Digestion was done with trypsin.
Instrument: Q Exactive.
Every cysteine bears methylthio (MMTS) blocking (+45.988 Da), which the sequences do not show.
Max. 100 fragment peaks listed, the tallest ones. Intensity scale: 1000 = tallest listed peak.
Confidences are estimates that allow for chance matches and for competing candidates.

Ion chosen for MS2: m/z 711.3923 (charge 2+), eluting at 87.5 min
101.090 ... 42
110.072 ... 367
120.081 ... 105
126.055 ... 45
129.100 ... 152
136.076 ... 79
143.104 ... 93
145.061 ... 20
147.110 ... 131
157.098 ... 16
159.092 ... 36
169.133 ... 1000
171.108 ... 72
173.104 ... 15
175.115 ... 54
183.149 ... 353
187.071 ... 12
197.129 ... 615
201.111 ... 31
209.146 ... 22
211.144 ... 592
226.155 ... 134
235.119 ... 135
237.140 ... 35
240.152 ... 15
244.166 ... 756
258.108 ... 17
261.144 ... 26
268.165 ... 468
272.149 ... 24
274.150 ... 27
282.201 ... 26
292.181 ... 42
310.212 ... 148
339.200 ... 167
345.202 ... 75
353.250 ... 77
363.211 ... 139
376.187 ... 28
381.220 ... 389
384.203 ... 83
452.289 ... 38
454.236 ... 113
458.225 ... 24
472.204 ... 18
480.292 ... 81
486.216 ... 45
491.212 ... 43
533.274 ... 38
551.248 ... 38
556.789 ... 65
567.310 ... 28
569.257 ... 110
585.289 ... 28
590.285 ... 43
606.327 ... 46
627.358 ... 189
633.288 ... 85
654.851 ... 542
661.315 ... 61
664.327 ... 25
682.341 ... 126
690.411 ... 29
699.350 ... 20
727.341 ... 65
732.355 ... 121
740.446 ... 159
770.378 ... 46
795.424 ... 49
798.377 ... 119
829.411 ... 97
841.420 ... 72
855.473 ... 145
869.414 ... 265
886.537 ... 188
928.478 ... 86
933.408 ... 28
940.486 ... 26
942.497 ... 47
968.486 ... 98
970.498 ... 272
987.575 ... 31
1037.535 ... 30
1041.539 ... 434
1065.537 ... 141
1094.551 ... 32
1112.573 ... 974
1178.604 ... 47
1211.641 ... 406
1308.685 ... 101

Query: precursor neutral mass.
1420.770 Da, found by subtracting 1.00728 from the m/z and multiplying the difference by 2.

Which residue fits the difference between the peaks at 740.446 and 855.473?
Difference 115.027, in line with aspartate (D) (residue mass 115.027).

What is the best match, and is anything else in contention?
IPVAADDIFVHPK, 0.99

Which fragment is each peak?
Imm-H at 110.072 | Imm-F at 120.081 | internal-PV-CO at 169.133 | a2 at 183.149 | internal-AD at 187.071 | internal-PV at 197.129 | b2 at 211.144 | y2-H2O at 226.155 | internal-HP at 235.119 | y2 at 244.166 | internal-AAD at 258.108 | internal-PVA at 268.165 | b3 at 310.212 | internal-PVAA at 339.200 | y3-H2O at 363.211 | internal-DIF at 376.187 | y3 at 381.220 | internal-FVH at 384.203 | b5 at 452.289 | y4 at 480.292 | internal-DDIF at 491.212 | y10++ at 556.789 | b6 at 567.310 | internal-PVAADD at 569.257 | y11++ at 606.327 | y5 at 627.358 | y12++ at 654.851 | b7-H2O at 664.327 | b7 at 682.341 | y6 at 740.446 | b8 at 795.424 | y7 at 855.473 | b9 at 942.497 | y8 at 970.498 | y9 at 1041.539 | y10 at 1112.573 | y11 at 1211.641 | y12 at 1308.685

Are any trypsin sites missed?
None were missed.